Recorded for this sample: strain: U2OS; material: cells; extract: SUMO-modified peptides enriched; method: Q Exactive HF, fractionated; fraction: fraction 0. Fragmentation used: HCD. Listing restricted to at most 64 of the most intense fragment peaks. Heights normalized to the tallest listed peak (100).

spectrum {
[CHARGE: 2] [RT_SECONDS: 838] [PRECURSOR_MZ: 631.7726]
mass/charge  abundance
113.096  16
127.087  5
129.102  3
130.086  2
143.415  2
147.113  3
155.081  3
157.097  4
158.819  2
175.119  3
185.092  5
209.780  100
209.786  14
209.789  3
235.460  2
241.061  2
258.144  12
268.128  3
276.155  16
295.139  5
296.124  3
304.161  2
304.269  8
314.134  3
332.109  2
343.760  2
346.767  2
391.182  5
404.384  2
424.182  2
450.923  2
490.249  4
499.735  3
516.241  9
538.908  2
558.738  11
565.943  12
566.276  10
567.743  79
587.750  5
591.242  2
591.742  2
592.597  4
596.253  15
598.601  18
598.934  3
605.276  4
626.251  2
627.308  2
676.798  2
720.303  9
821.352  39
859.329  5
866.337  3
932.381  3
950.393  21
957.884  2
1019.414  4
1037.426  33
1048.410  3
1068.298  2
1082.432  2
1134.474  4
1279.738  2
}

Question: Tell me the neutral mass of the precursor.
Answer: M = (m/z − 1.00728) × 2 = 1261.531 Da.

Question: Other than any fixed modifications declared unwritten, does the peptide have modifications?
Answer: No, there is none to report.

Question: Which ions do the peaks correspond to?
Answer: {"y1": 147.113, "y2": 276.155, "y3": 391.182, "y4": 490.249, "y5": 605.276, "y6": 720.303, "y7": 821.352, "y8": 950.393, "y9": 1037.426, "y10": 1134.474, "y10^2+": 567.743, "y11^2+": 596.253, "y1-18": 129.102, "y1-17": 130.086, "y2-18": 258.144, "y8-18": 932.381, "y9-18": 1019.414, "y10-18^2+": 558.738, "b4-18": 295.139, "b5-18": 424.182, "GP-28 internal": 127.087, "GP internal": 155.081, "PS-28 internal": 157.097, "PS internal": 185.092, "PSE-18 internal": 296.124, "PSE internal": 314.134, "TDD internal": 332.109}

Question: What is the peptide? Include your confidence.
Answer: AGPSETDDVDEK
Confidence in the match: 0.99